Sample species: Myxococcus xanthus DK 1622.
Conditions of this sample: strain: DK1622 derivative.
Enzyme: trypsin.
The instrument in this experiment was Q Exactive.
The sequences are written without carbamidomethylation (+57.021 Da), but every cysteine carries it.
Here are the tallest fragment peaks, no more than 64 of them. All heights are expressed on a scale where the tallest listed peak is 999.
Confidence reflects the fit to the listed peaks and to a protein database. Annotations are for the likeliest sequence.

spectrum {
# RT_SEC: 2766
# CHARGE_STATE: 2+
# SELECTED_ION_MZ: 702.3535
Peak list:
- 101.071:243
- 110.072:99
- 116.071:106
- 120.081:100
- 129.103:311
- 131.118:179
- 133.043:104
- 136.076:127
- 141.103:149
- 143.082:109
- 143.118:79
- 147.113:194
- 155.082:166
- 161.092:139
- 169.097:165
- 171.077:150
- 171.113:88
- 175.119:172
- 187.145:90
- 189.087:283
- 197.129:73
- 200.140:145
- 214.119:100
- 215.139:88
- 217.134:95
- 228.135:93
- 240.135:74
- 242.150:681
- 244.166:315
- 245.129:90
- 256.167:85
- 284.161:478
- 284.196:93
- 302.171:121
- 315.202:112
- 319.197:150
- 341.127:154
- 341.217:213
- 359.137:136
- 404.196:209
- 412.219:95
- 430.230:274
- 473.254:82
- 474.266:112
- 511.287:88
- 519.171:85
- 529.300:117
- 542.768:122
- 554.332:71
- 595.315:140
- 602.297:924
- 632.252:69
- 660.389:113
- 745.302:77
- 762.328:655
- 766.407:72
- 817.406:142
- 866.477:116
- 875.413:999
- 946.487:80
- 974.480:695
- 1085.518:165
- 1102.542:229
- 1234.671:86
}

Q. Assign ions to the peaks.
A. 147.11 [y1+]; 244.17 [y2+]; 404.20 [y3+]; 602.30 [y5+]; 762.33 [y6+]; 875.41 [y7+]; 974.48 [y8+]; 1102.54 [y9+]; 189.09 [b2+]; 302.17 [b3+]; 430.23 [b4+]; 529.30 [b5+]; 129.10 [y1-H2O+]; 745.30 [y6-NH3+]; 1085.52 [y9-NH3+]; 542.77 [y9-H2O++]; 171.08 [b2-H2O+]; 284.16 [b3-H2O+]; 412.22 [b4-H2O+]; 511.29 [b5-H2O+]; 161.09 [a2+]; 187.15 [internal TL-CO]; 197.13 [internal TL-H2O]; 200.14 [internal QV-CO]; 215.14 [internal TL]; 228.14 [internal QV]; 242.15 [internal LQ]; 341.13 [internal CPT-H2O]; 341.22 [internal LQV]; 359.14 [internal CPT]; 519.17 [internal CPTC]; 101.07 [Imm-Q]; 133.04 [Imm-C(cam)]

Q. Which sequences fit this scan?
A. STLQVLCPTCPK (confidence 99%)

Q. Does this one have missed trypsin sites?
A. Zero missed sites.

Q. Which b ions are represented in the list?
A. b2, b3, b4 and b5.

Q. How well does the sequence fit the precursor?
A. The calculated value is m/z 702.3547, and the resulting error is -1.7 ppm.